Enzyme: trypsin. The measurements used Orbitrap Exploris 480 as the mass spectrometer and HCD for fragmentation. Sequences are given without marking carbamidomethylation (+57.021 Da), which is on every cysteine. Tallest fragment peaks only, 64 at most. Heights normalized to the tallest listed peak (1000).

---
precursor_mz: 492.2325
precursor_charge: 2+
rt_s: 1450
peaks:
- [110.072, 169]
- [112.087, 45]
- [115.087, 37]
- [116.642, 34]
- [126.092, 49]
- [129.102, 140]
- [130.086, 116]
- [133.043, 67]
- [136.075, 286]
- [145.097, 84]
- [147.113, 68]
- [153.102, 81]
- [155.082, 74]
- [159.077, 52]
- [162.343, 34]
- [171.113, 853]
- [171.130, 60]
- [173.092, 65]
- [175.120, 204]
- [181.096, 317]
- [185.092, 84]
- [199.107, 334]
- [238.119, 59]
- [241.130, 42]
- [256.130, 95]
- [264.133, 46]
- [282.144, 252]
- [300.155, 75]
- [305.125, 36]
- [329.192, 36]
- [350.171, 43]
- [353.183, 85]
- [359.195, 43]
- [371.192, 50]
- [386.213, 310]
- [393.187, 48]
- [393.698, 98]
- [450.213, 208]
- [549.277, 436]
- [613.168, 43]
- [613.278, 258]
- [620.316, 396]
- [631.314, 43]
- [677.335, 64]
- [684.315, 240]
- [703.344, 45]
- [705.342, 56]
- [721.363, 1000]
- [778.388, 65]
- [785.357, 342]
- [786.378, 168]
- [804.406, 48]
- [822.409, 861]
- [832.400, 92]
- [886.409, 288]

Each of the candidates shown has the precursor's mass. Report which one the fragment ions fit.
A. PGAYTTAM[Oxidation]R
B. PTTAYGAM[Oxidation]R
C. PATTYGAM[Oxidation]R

Answer: B (PTTAYGAM[Oxidation]R).

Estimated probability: 99%
What each peak is: y1 175.120; y3 393.187; y4 450.213; y5 613.278; y6 684.315; y7 785.357; y8 886.409; b2 199.107; b3 300.155; b4 371.192; y2-NH3 305.125; y3-CH4SO 329.192; y4-CH4SO 386.213; y5-CH4SO 549.277; y6-CH4SO 620.316; y7-CH4SO 721.363; y8-CH4SO 822.409; b2-H2O 181.096; b3-H2O 282.144; b4-H2O 353.183; a2 171.113; internal TA-CO 145.097; internal TA-H2O 155.082; internal TA 173.092; Imm-R-NH3 112.087; Imm-Y 136.075